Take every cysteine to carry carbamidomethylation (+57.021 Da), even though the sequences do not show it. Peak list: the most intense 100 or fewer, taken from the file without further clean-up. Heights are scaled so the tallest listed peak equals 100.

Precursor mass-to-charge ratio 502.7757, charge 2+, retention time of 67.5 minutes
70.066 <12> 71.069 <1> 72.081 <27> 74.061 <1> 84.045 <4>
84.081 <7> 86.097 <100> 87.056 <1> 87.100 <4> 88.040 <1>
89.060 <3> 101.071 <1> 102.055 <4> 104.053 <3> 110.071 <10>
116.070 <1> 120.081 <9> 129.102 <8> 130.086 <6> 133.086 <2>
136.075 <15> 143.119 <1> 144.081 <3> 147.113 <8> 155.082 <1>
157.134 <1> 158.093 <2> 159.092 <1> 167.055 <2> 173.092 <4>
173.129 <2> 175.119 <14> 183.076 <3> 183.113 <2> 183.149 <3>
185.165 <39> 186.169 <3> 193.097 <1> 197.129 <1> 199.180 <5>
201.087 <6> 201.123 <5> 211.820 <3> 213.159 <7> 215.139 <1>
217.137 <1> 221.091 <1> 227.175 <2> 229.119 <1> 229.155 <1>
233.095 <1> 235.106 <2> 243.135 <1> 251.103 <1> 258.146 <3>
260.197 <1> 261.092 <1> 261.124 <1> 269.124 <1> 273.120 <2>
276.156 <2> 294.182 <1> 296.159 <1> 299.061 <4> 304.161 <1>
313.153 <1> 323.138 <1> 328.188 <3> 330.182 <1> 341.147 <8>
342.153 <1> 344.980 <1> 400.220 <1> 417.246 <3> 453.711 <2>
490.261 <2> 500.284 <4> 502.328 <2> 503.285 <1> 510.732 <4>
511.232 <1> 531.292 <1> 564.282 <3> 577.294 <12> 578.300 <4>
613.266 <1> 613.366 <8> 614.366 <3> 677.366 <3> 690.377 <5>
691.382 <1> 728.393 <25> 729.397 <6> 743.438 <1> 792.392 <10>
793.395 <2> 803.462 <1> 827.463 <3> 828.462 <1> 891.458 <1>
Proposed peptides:
* LVDLM[+15.9949]IER (99%)
Modifications: oxidation on M5
Elemental formula: C43H77N11O14S
Precursor error: -0.4 ppm
Bonds covered: 7 of 7
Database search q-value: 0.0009
Order not shown by the fragments: none
Peak assignments: imm. V (72.081); imm. E-18 (84.045); imm. L/I (86.097); imm. L/I iso1 (87.100); imm. D (88.040); imm. E (102.055); imm. M (104.053); y1-17 (158.093); y1 (175.119); a2 (185.165); a2 iso1 (186.169); int(DL-28) (201.123); b2 (213.159); int(IE-28) (215.139); int(DL) (229.119); int(IE) (243.135); int(LM[+15.9949]) (261.124); y2 (304.161); b3 (328.188); y5-18^2 (330.182); y3-17 (400.220); y3 (417.246); y4-64 (500.284); y4 (564.282); y5-64 (613.366); y5-64 iso1 (614.366); y5 (677.366); y6-64 (728.393); y6-64 iso1 (729.397); y6 (792.392); y6 iso1 (793.395); y7-64 (827.463); y7-64 iso1 (828.462); y7 (891.458)

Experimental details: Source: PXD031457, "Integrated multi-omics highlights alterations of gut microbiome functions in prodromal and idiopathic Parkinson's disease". Recorded for this sample: organism: human gut metagenome; material: feces. The digesting enzyme was trypsin. Acquired on Q Exactive HF.